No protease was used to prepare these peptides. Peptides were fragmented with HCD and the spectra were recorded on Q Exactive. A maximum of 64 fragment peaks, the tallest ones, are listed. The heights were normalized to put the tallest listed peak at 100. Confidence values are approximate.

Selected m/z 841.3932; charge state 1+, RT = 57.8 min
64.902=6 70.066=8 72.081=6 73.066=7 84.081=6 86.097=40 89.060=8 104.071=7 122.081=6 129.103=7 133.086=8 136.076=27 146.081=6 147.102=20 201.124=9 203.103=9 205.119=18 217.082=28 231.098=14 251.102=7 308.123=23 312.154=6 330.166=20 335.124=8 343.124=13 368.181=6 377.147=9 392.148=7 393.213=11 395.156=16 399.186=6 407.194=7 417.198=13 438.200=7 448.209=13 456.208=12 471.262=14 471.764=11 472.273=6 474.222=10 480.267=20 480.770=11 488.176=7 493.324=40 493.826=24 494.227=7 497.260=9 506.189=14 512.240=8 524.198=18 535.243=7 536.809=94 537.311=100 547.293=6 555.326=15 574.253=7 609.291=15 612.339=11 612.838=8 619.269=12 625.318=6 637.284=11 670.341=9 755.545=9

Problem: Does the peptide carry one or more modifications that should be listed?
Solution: None to report.

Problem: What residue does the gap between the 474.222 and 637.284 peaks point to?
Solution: The gap is 163.062, which matches tyrosine (Y), residue mass 163.063.

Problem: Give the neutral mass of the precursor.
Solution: Result 840.386 Da; calc: (m/z − 1.00728) × 1.

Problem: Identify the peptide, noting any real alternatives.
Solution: {"SEISGYSV": "99%"}

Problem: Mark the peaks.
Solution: immonium V = 72.081; immonium L/I = 86.097; immonium Y = 136.076; y2 = 205.119; b2 = 217.082; int SGY = 308.123; b3 = 330.166; y3 = 368.181; int SGYS = 395.156; b4-H2O = 399.186; y4-H2O = 407.194; b4 = 417.198; b5-H2O = 456.208; b5 = 474.222; y5-H2O = 494.227; y5 = 512.240; a6 = 609.291; b6-H2O = 619.269; y6 = 625.318; b6 = 637.284

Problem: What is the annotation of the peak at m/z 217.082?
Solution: It is b2 at m/z 217.082: the first 2 residues (SE), charge 1+.

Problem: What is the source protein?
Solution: Importin-4 (IPO4, Q8TEX9), residues 658 to 665.

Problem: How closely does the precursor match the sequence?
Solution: Error in ppm: -0.7 (calculated m/z 841.3938).